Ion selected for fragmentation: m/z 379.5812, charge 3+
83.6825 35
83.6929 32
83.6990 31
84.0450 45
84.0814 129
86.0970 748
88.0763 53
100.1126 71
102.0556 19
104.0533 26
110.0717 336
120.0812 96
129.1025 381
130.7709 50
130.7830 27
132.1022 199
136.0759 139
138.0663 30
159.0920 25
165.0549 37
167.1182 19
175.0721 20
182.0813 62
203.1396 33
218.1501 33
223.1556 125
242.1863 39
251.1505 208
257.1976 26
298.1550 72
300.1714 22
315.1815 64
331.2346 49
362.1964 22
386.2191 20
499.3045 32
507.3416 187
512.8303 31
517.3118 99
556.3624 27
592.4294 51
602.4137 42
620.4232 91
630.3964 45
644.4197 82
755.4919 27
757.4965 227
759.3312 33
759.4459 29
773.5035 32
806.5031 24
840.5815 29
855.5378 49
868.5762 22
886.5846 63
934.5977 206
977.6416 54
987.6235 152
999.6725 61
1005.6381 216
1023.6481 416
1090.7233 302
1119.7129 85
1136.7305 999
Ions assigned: 1136.7305 [parent], 86.0970 [imm L/I], 110.0717 [imm H], 1005.6381 [b8], 251.1505 [b2], 934.5977 [b7], 132.1022 [y1], 507.3416 [b4], 987.6235 [b8-H2O], 84.0814 [imm K-NH3], 223.1556 [a2], 517.3118 [y4], 620.4232 [b5], 315.1815 [internal WK], 886.5846 [y7], 999.6725 [y8], 977.6416 [a8], 592.4294 [a5], 331.2346 [y3], 630.3964 [y5], 602.4137 [b5-H2O], 242.1863 [internal LK], 203.1396 [y2], 499.3045 [y4-H2O], 556.3624 [internal KKLW], 257.1976 [internal KK], 159.0920 [imm W], 806.5031 [b6], 300.1714 [internal LW], 386.2191 [internal WKA]
Plausible peptides: {"HLKKLWKAL": "confident"}
Mods: none
Precursor mass error: -1.1 ppm
Matched intensity: 62%
Backbone bonds with an ion: 7 of 8
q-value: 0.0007
Species: Homo sapiens
Neutral mass: 1135.722 Da

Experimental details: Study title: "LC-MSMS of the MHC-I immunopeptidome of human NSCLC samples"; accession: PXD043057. Organism(s): Homo sapiens. Sample conditions: material: lung tumor tissue; clinical group: non-small cell lung carcinoma; extract: MHC class I immunoprecipitation (W6/32), eluted peptides. Digestion: none; peptides measured without protease treatment. The peptides were measured on orbitrap.